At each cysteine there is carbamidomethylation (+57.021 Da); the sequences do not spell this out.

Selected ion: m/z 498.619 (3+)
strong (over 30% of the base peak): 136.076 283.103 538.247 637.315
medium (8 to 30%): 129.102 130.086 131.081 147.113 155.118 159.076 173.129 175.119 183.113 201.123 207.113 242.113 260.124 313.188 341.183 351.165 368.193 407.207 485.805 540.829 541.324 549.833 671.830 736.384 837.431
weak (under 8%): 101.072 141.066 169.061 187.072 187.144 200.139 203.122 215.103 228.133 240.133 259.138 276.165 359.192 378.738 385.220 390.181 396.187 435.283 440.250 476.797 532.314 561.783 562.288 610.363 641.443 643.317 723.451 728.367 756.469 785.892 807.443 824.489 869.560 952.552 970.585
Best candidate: (-17.03)-QGNIQTLDRPIKK [0.99]
Mods: cyclisation to pyroglutamate on the N-terminus
Elemental formula: C65H112N20O20
Theoretical neutral mass: 1492.8362 Da
Bonds covered: 8 of 12
Neutral mass: 1492.835 Da
Order taken from the database: Q1-G2, R9-K12
Annotation: y1 +K 147.113, y5 641.443, y6 +D 756.469, y6++ 378.738, y7 +L 869.560, y7++ 435.283, y8++ +T 485.805, y9++ +Q 549.833, b2 +(-17.03)-QG 169.061, b3 +N 283.103, b4 +I 396.187, y1-H2O 129.102, y1-NH3 130.086, y8-H2O++ 476.797, y9-H2O++ 540.829, y9-NH3++ 541.324, a2 141.066, a4 368.193, imm Q 101.072
Probably mixed in: SATVVMMTR [z=2] - b2 159.076, y1 175.119, b3 260.124, y2 276.165, b4 359.192, y3 407.207, y4 538.247, y5 637.315, y6 736.384, y7 837.431

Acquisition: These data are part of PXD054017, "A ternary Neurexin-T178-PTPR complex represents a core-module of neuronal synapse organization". The study's record names Mus musculus and Rattus norvegicus. Proteolysis: trypsin.